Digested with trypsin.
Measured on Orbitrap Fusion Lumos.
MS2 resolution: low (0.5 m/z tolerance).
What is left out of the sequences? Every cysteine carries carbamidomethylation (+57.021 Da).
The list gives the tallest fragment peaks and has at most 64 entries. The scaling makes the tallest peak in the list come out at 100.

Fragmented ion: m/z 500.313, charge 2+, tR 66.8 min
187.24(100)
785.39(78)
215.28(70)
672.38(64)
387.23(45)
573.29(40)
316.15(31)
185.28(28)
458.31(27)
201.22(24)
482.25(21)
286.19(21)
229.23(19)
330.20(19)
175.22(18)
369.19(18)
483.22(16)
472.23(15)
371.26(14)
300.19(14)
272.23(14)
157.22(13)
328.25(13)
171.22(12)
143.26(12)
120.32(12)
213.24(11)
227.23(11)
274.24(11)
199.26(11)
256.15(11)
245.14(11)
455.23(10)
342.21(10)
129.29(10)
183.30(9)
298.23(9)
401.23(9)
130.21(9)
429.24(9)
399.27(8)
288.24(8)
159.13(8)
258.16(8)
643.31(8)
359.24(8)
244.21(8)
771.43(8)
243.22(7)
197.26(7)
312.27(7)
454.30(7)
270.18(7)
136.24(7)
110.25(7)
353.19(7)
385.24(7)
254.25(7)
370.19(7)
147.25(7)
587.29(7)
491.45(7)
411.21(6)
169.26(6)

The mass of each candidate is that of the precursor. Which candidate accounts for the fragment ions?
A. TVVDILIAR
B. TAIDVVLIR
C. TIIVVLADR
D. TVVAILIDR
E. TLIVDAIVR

TLIVDAIVR, choice E. Matches (b and y ions) = 5 for A, 5 for B, 6 for C, 4 for D and 10 for E.

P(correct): 99%
Annotated peaks: y1 = 175.22; y2 = 274.24; y3 = 387.23; y4 = 458.31; y5 = 573.29; y6 = 672.38; y7 = 785.39; b2 = 215.28; b3 = 328.25; y2-H2O = 256.15; y3-H2O = 369.19; b2-H2O = 197.26; a2 = 187.24; a3 = 300.19; a4 = 399.27; precursor-H2O^2+ = 491.45